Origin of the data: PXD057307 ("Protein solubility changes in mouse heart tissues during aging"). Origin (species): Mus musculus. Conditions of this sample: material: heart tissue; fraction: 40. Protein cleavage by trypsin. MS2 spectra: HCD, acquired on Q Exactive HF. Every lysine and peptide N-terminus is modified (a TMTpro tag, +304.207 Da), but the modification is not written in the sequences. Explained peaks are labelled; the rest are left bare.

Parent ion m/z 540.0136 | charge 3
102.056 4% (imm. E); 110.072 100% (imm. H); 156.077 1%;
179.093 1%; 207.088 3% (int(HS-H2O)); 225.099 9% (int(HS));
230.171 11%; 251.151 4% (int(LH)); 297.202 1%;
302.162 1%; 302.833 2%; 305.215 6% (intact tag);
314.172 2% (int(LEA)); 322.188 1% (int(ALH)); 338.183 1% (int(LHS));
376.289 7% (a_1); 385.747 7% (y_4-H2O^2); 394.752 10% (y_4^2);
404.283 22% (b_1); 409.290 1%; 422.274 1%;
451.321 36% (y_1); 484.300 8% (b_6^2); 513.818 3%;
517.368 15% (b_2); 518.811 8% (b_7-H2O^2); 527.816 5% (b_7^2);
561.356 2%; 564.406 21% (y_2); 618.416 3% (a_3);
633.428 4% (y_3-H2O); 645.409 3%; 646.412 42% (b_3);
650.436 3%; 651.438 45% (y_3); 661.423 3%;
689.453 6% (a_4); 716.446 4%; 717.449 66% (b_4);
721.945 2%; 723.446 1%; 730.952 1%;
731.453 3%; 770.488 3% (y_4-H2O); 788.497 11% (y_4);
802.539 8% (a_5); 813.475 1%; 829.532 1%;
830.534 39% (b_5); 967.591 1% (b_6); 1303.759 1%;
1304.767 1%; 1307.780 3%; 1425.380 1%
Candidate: VLEALHSIK, confident, 99%
PTMs: only the fixed ones
Chemical formula: C62[13C]14H130N14[15N]4O19
Monoisotopic mass: 1617.0111 Da
Precursor mass error: +4.9 ppm
Bond coverage: 8 of 8
Protein: Carbonic anhydrase 2 (Ca2, P00920)
Protein positions: 159-167
Taxon: Mus musculus
Residues the ladder does not order: none